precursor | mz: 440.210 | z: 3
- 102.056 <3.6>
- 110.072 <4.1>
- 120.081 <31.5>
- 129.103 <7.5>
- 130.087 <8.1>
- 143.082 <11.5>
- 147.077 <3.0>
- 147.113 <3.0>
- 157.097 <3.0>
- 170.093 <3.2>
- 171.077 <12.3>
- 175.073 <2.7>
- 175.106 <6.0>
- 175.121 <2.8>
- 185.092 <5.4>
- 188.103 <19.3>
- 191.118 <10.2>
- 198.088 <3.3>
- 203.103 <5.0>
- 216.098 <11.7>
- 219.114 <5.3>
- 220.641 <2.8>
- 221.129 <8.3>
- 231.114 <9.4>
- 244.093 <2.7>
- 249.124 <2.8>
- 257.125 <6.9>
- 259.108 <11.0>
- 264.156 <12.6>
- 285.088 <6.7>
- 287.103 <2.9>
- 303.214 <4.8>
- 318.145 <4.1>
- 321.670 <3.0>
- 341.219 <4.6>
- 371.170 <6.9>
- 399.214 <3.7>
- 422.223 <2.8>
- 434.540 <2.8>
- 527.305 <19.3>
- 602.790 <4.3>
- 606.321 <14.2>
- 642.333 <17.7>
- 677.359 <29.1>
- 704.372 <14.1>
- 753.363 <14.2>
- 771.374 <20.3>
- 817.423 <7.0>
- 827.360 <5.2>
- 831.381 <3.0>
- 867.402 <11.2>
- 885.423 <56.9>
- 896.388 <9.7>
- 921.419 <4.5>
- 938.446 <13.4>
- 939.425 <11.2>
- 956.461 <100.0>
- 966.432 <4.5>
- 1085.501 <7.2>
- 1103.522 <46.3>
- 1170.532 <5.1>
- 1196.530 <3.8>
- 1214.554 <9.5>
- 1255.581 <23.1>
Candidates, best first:
1. NTFANEDSHRK (confidence 99%)
Monoisotopic mass: 1317.6062 Da
Cleavages seen: 10 of 10
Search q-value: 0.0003
Source protein: Zinc finger CCCH domain-containing protein 13 (ZC3H13, Q5T200)
Position in protein: 1149-1159
Measured neutral mass: 1317.608 Da
Order taken from the database: none
Labelled peaks: 102.056 (imm. E), 110.072 (imm. H), 120.081 (imm. F), 129.103 (y1-H2O), 130.087 (y1-NH3), 147.113 (y1), 188.103 (a2), 191.118 (internal FA-CO), 198.088 (b2-H2O), 216.098 (b2), 219.114 (internal FA), 220.641 (y3^2), 221.129 (internal TF-CO), 231.114 (internal TF-H2O), 244.093 (internal NE), 249.124 (internal TF), 264.156 (y4^2), 303.214 (y2), 321.670 (y5^2), 527.305 (y4), 602.790 (y10^2), 642.333 (y5), 753.363 (y6-H2O), 771.374 (y6), 867.402 (y7-H2O), 885.423 (y7), 938.446 (y8-H2O), 939.425 (y8-NH3), 956.461 (y8), 1103.522 (y9)

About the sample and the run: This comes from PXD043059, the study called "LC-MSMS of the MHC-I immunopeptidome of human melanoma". Sample species: Homo sapiens. Recorded for this sample: extract: MHC class I immunoprecipitated peptides. Was there a digestion step? No, the peptides were measured without protease treatment. Instrument used: orbitrap.